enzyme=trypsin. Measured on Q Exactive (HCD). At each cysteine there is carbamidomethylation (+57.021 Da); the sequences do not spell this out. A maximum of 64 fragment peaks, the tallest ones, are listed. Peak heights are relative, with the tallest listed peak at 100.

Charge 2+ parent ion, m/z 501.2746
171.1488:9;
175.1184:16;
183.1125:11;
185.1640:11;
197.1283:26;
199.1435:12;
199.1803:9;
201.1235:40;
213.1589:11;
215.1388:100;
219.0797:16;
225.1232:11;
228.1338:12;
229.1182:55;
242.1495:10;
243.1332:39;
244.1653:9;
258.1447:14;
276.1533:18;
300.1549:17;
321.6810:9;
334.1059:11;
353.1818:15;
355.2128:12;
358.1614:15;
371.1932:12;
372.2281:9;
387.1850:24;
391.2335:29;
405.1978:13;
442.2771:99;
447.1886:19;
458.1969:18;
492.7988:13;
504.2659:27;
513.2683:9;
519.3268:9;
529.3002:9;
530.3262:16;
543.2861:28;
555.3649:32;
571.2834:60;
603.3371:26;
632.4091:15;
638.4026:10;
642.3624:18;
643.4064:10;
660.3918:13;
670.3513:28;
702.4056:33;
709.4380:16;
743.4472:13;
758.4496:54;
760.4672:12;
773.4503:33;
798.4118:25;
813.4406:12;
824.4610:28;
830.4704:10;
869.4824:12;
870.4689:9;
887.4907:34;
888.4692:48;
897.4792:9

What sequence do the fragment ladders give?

Precursor m/z = 501.2746, charge = 2+, neutral mass = 1000.535 Da.

y ions: C-terminus first, starting mass water plus a proton (19.018):
y1 175.1184: +156.1006 = R
y(n) 442.2771: +267.1587 = an unresolved gap
y(n) 555.3649: +113.0878 = L/I
y(n) 702.4056: +147.0407 = M(+15.99)
y(n) 888.4692: +186.0636 = tentatively W, or A + D, or E + G, order unknown
How far from the last y ion to MH+? 113.07 = L/I

With a proton (1.007) as the starting point, the b ladder from the N-terminus reads:
b2 229.1182: +228.1109 = tentatively D + L/I, or E + V, or M + P, order unknown
b3 300.1549: +71.0367 = A
b4 447.1886: +147.0337 = M(+15.99)

From b 229.1182, y 888.4692 and the neutral mass: 115.04 = D

Putting the steps together: LDAM(ox)L[gap 267.1587]R. This is not a full sequence. Each L may be isoleucine.

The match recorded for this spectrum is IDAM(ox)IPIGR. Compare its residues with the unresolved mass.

267.1587 = PIG (calculated 267.158)
Total: 1000.538 Da calculated, 1000.535 Da from the precursor.

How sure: 0.99
Peaks accounted for: 175.1184 = y1 | 442.2771 = y4 | 555.3649 = y5 | 702.4056 = y6 | 888.4692 = y8 | 229.1182 = b2 | 300.1549 = b3 | 447.1886 = b4 | 638.4026 = y6-CH4SO | 709.4380 = y7-CH4SO | 824.4610 = y8-CH4SO | 201.1235 = a2 | 334.1059 = int(DAM(ox))